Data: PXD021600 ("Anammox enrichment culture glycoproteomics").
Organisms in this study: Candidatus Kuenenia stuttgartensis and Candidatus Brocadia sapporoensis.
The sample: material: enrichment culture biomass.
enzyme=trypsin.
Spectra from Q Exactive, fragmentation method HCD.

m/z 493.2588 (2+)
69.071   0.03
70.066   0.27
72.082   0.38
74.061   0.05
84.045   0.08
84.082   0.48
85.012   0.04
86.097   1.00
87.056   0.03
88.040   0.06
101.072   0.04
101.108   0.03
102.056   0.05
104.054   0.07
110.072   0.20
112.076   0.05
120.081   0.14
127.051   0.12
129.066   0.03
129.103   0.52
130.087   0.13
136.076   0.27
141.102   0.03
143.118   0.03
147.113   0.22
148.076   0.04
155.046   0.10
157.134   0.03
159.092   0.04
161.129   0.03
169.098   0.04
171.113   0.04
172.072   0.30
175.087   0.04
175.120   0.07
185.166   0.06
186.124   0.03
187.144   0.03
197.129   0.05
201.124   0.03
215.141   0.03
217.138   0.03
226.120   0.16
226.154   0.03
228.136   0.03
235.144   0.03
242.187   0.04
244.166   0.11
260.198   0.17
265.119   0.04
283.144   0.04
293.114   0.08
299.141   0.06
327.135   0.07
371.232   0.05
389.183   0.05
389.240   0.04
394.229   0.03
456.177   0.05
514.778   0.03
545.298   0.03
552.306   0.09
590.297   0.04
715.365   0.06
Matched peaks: Imm-L/I 86.097, y1-H2O 129.103, Imm-K-NH3 84.082, Imm-V 72.082, b2 172.072, Imm-Y 136.076, y1 147.113, y2 260.198, y1-NH3 130.087, b2-NH3 155.046, y4 552.306, int YE 293.114, Imm-E-H2O 84.045, int YY 327.135, int YY-CO 299.141, y5 715.365, y3-H2O 371.232, Imm-E 102.056, int YYE 456.177, y3 389.240, y2-H2O 242.187, int YE-CO 265.119, Imm-K 101.108, Imm-N 87.056
Peptide: GNVYYELK
Est. probability: 0.90
Alternative assignments: none in contention
Modified residues: none
Elemental formula: C46H68N10O14